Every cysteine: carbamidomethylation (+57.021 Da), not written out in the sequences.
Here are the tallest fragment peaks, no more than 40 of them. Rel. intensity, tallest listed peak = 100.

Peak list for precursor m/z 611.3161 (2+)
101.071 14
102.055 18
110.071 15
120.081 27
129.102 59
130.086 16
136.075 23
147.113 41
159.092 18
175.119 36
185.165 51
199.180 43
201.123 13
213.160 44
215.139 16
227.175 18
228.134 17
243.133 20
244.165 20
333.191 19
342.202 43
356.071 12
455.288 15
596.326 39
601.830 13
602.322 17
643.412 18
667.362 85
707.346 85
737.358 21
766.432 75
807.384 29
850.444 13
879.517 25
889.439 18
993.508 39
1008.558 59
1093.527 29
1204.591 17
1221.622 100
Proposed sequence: KDQIFQEWK (confidence 99%)
Modifications: none
Chemical formula: C57H84N14O16
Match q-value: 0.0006
Precursor neutral mass: 1220.618 Da
Order not fixed by the main ion series: D2-Q3, F5-E7
Peaks accounted for: precursor at 1221.62; y(1)-H2O at 129.10; y(1) at 147.11; y(8) at 1093.53; immonium F at 120.08; y(5) at 737.36; y(2) at 333.19; immonium W at 159.09; b(7) at 889.44; immonium E at 102.06; y(1)-NH3 at 130.09; immonium Q at 101.07; y(6) at 850.44

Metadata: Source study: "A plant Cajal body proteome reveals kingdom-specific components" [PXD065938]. The sample was obtained from Nicotiana benthamiana. Sample details: material: leaf nuclear fractions and isolated Cajal bodies; extract: fluorescence-activated sorted nuclei and particles, crosslink reversed; method: label-free, Orbitrap Exploris 480, top20 HCD; pooled peak list. The proteins underwent trypsin digestion. The peak lists were processed by MaxQuant, which moves fragments of known charge to their 1+ m/z.